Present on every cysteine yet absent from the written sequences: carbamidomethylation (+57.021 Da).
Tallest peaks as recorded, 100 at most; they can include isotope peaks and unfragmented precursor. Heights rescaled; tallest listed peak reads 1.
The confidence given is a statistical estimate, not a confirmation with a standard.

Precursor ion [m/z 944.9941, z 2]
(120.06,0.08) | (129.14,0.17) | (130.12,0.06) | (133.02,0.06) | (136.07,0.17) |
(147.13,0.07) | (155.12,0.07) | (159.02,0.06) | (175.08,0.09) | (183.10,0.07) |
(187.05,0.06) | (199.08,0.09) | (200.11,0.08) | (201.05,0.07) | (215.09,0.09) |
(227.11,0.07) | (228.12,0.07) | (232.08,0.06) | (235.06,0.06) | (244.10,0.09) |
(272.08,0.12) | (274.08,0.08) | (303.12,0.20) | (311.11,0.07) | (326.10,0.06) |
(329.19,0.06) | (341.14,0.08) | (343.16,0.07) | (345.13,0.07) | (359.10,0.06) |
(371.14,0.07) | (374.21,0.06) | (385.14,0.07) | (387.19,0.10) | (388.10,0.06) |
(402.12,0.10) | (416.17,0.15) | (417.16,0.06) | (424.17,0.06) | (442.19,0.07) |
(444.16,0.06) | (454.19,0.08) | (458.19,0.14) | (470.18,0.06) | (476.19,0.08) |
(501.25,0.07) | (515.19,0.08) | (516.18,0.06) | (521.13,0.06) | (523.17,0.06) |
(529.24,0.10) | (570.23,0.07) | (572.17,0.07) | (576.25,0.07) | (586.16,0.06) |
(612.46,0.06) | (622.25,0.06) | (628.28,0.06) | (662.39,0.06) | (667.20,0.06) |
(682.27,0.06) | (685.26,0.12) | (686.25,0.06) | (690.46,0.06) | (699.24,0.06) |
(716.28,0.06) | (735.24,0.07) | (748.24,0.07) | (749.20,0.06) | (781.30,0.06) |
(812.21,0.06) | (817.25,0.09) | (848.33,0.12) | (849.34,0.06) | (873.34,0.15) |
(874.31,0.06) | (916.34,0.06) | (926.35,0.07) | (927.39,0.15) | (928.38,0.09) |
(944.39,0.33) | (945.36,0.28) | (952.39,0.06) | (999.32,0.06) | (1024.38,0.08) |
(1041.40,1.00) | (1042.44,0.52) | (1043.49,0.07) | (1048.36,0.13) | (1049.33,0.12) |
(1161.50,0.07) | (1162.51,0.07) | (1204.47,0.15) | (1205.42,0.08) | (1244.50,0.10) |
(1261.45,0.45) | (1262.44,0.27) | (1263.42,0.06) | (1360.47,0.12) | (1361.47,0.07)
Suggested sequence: LICAAVGYPAPSITWNR
Estimated probability: 0.99
Other candidates: nothing close
Formula: C86H133N23O23S; Theoretical neutral mass: 1887.9665 Da; Intensity explained: 48%; Neutral mass: 1887.974 Da; Order not shown by the fragments: P9-A10, P11-I13, T14-N16
Peak annotations: imm(Y) at 136.07; imm(W) at 159.02; y1 at 175.08; a2 at 199.08; b2 at 227.11; y2-NH3 at 272.08; a3 at 359.10; b3 at 387.19; b4 at 458.19; a5 at 501.25; y9^2+ at 521.13; b5 at 529.24; y4 at 576.25; b6 at 628.28; b7-H2O at 667.20; b7 at 685.26; b7 13C at 686.25; y13^2+ at 716.28; b8 at 848.33; b8 13C at 849.34; y7 at 873.34; y7 13C at 874.31; y8-H2O at 926.35; b9-H2O or y8-NH3 at 927.39; y9-NH3 at 1024.38; y9 at 1041.40; y9 13C at 1042.44; y10 at 1204.47; y10 13C at 1205.42; y11-NH3 at 1244.50; y11 at 1261.45; y11 13C at 1262.44; y12 at 1360.47; y12 13C at 1361.47

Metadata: Derived from Exaiptasia diaphana. Sample conditions: material: host tissue fraction (symbionts removed). Digestion: trypsin. How were the spectra acquired? On Orbitrap Fusion Lumos, using HCD. Fragment masses are of low resolution, good to about 0.5 m/z.